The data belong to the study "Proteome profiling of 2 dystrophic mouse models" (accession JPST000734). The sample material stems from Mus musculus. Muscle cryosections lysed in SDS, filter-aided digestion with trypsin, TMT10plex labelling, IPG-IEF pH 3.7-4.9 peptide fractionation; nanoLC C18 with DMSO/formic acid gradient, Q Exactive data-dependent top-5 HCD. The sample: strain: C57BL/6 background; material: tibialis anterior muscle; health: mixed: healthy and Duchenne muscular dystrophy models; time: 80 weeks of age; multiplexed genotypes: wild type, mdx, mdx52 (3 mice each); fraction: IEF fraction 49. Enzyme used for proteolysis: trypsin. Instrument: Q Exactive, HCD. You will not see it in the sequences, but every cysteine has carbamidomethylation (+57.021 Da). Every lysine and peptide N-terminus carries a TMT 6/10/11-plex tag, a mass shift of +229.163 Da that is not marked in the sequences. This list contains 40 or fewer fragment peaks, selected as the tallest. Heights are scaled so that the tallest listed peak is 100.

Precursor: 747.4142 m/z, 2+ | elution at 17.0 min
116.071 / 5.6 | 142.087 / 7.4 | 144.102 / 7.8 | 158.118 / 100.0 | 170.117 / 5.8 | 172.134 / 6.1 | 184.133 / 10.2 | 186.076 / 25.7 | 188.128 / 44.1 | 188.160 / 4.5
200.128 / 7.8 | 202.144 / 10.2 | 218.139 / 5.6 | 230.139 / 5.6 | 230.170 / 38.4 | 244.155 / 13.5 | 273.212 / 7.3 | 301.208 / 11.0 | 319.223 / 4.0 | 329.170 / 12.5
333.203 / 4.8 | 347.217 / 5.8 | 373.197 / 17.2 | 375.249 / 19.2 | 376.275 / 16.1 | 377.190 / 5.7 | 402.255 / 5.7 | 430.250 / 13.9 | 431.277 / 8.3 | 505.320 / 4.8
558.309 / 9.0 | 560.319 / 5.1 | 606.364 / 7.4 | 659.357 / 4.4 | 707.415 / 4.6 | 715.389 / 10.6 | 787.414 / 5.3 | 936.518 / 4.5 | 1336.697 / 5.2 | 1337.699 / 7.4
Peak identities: y(1) +K (376.275), y(2) +E (505.320), y(3) +T (606.364), y(4) +T (707.415), y(6) +TQ (936.518), b(1) +A (301.208), b(2) +E (430.250), b(3) +Q (558.309), b(4) +T (659.357), b(5) +Q (787.414), a(1) (273.212), a(2) (402.255), intact tag (230.170)
Likeliest peptide: AEQTQTTEK
Match probability: 99%
Also possible: none close
Theoretical neutral mass: 1492.8139 Da; Bond coverage: 8 of 8; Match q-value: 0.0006; From protein: Laminin subunit alpha-4 (Lama4, P97927); Order taken from the database: none